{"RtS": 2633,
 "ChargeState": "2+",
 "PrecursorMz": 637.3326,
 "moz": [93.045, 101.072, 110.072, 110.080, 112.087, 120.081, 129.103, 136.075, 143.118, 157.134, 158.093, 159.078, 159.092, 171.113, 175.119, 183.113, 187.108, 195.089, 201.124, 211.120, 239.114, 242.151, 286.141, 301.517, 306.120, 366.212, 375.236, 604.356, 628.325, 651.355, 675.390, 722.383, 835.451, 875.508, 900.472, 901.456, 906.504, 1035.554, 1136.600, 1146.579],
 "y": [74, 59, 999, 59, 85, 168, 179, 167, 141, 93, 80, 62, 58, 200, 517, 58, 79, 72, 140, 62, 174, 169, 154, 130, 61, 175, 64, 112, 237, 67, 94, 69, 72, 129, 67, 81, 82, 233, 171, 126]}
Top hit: HTEALALFTDR
Certainty: 0.99
Elemental formula: C56H88N16O18
Theoretical neutral mass: 1272.6463 Da
Precursor error: +3.4 ppm
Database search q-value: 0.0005
From protein: TIGR03086 family metal-binding protein (OGH68_11235, A0ABY6I5J1)
Protein's organism: Streptomyces peucetius
Measured neutral mass: 1272.651 Da
Interpreted peaks:
175.119 y_1
651.355 y_5
722.383 y_6
906.504 y_8
1035.554 y_9
1136.600 y_10
239.114 b_2
158.093 y_1-NH3
211.120 a_2
628.325 prec-H2O++
110.072 imm(H)
112.087 imm(R-NH3)
120.081 imm(F)

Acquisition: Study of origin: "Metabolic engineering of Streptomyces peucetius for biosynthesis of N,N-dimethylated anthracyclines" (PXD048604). Sample from Streptomyces peucetius subsp. caesius. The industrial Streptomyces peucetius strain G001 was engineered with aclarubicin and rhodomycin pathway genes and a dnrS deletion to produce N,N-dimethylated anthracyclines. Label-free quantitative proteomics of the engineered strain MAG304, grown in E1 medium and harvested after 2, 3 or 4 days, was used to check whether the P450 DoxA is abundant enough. enzyme=trypsin. Setup: Q Exactive HF, HCD.